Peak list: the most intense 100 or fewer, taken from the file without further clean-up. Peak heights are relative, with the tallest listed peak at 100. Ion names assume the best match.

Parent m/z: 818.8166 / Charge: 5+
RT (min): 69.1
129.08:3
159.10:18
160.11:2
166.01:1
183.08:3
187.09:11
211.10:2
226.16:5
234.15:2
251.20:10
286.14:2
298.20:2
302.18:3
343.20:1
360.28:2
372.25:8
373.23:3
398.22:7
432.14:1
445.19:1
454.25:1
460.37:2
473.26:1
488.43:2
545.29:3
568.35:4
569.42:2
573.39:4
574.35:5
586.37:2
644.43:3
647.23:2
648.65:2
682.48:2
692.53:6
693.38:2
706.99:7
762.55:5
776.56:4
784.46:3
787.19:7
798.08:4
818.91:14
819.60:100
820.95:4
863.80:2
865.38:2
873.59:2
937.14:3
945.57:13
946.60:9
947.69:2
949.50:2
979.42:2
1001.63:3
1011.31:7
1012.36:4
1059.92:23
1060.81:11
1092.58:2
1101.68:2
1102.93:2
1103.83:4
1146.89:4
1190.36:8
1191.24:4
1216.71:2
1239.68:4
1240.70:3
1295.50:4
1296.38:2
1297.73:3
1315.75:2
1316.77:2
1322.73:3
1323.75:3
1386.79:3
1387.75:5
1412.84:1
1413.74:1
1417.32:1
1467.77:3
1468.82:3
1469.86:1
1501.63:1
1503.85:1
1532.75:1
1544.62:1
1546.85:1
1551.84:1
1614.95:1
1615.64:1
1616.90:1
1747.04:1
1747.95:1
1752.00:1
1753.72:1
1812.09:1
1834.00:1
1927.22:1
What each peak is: 129.08 y1-H2O; 159.10 a2; 187.09 b2; 286.14 b3; 372.25 y3; 454.25 y4-NH3; 460.37 a5; 488.43 b5; 568.35 y5; 573.39 a6; 682.48 y6; 706.99 y19+++; 863.80 y24+++; 1011.31 y18++; 1059.92 y19++; 1146.89 y21++; 1190.36 y22++; 1295.50 y24++; 1297.73 b13-H2O; 1315.75 b13; 1316.77 b13 13C; 1467.77 y13; 1468.82 y13 13C; 1501.63 b15
Best candidate: SVVSDLEADDVKGSVPLSSSPPATHFPDETEITNPVPKK - very high, 99%
Elemental formula: C179H285N45O64
Calculated monoisotopic mass: 4089.0430 Da
Error: +0.9 ppm
Explained intensity: 29%
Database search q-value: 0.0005
Species: Homo sapiens
Measured neutral mass: 4089.047 Da

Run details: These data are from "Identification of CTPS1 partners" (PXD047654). Sample: Homo sapiens. Recorded for this sample: strain: HEK293T; material: cells; extract: GFP-Trap immunoprecipitate, on-bead tryptic digest. Peptides were generated by digestion with trypsin. For these measurements the instrument was Orbitrap Fusion and fragmentation was done by HCD. Fragment masses are of low resolution, good to about 0.5 m/z.